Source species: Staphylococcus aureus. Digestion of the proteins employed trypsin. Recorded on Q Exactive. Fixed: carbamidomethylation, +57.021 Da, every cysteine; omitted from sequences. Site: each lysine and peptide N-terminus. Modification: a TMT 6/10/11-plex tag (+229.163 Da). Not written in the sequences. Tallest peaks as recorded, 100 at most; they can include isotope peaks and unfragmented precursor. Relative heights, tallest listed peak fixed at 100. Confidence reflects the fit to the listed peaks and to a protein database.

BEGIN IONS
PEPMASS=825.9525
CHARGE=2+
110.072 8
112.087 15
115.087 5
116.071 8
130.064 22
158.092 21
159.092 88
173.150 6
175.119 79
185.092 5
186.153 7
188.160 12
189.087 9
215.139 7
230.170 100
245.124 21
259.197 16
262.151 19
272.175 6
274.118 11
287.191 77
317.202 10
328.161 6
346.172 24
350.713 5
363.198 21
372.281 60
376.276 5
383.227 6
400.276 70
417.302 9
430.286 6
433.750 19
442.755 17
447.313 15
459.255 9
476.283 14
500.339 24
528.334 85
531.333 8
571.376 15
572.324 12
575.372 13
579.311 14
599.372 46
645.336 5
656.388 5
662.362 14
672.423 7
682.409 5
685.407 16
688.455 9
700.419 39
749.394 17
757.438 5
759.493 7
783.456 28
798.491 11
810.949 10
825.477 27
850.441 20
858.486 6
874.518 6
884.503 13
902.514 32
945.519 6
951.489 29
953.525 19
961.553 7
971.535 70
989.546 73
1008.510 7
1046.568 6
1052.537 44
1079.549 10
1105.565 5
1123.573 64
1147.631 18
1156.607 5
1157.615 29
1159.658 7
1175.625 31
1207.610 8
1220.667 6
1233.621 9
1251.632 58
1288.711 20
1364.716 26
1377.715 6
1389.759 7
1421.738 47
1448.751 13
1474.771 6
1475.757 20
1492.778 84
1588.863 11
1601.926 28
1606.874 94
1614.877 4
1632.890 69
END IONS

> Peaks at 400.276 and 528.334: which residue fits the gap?
Here the gap is 128.058, a match for glutamine (Q) with its residue mass of 128.059.

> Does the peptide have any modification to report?
No, nothing to report.

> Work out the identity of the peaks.
| m/z | ion |
|---|---|
| 175.119 | y1+ +R |
| 262.151 | y2+ +S |
| 363.198 | y3+ +T |
| 476.283 | y4+ +I |
| 662.362 | y5+ +W |
| 749.394 | y6+ +S |
| 850.441 | y7+ +T |
| 951.489 | y8+ +T |
| 1052.537 | y9+ +T |
| 1123.573 | y10+ +A |
| 1251.632 | y11+ +Q |
| 1364.716 | y12+ +L |
| 287.191 | b1+ +G |
| 400.276 | b2+ +L |
| 528.334 | b3+ +Q |
| 599.372 | b4+ +A |
| 700.419 | b5+ +T |
| 902.514 | b7+ +TT |
| 989.546 | b8+ +S |
| 1175.625 | b9+ +W |
| 1288.711 | b10+ +I |
| 1389.759 | b11+ +T |
| 158.092 | y1-NH3+ |
| 245.124 | y2-NH3+ |
| 346.172 | y3-NH3+ |
| 459.255 | y4-NH3+ |
| 645.336 | y5-NH3+ |
| 1105.565 | y10-H2O+ |
| 1233.621 | y11-H2O+ |
| 682.409 | b5-H2O+ |
| 783.456 | b6-H2O+ |
| 884.503 | b7-H2O+ |
| 971.535 | b8-H2O+ |
| 1157.615 | b9-H2O+ |
| 259.197 | a1+ |
| 372.281 | a2+ |
| 500.339 | a3+ |
| 571.376 | a4+ |
| 672.423 | a5+ |
| 874.518 | a7+ |
| 961.553 | a8+ |
| 1147.631 | a9+ |
| 189.087 | TS internal |
| 215.139 | IT internal |
| 274.118 | SW internal |
| 112.087 | Imm-R-NH3 |
| 159.092 | Imm-W |
| 230.170 | tag ion |

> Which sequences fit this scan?
GLQATTTSWITSR (confidence 0.99)

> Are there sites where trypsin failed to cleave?
Missed cleavages: none.

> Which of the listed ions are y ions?
y1, y2, y3, y4, y5, y6, y7, y8, y9, y10, y11 and y12.